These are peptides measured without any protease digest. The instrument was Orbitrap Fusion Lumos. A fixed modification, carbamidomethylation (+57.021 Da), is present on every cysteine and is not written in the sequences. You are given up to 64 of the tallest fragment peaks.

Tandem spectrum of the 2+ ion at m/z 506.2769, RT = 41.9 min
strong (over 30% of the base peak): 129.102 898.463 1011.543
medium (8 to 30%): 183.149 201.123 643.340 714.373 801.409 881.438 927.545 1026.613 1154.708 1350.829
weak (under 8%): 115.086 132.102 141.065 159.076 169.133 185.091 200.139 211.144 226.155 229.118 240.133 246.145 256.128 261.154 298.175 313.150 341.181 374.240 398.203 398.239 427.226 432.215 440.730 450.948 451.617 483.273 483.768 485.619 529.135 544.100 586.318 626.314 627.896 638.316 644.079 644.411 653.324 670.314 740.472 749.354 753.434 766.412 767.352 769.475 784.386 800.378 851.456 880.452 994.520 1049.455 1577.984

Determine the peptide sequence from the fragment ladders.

The precursor m/z of 506.2769 at charge 2+ translates to a neutral mass of 1010.539 Da.

From a start of water plus a proton (19.018), the y ions read from the C-terminal end:
y1 132.102: +113.084 = L/I
y2 246.145: +114.043 = N
y3 374.240: +128.095 = K
y5 586.318: +212.078 = possibly D + P
y6 643.340: +57.022 = G
y7 714.373: +71.033 = A
y8 801.409: +87.036 = S
y9 898.463: +97.054 = P
Taking the last y ion from MH+ leaves 113.08 = L/I

The b series is read from the N-terminus and starts from a proton (1.007):
b2 211.144: +210.137 = possibly L/I + P
b3 298.175: +87.031 = S
b? 638.316: +340.141 = a stretch of undetermined residues
b? 766.412: +128.096 = K
b? 880.452: +114.040 = N
Between the last b ion and the whole peptide (MH+ - H2O): 113.08 = L/I

Result: LPSAG[212.078]KNL, incomplete where a mass is shown. L = Leu or Ile.

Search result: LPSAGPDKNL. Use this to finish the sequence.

Gap 212.078 -> PD (212.080)
Total: 1010.540 Da calculated, 1010.539 Da from the precursor.

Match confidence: 99%
Peak labels: y1 (132.10), y2 (246.15), y3 (374.24), y5 (586.32), y6 (643.34), y7 (714.37), y8 (801.41), y9 (898.46), b2 (211.14), b3 (298.18), b7 (638.32), b8 (766.41), b9 (880.45), b9^2+ (440.73), y2-NH3 (229.12), y6-NH3 (626.31), y8-NH3 (784.39), y9-NH3 (881.44), b9-NH3^2+ (432.22), a2 (183.15), p (1011.54), internal SA-H2O (141.07), internal SA (159.08), internal PS (185.09), internal PSA (256.13), internal PSAG (313.15), internal PDK (341.18), internal GPDK (398.20)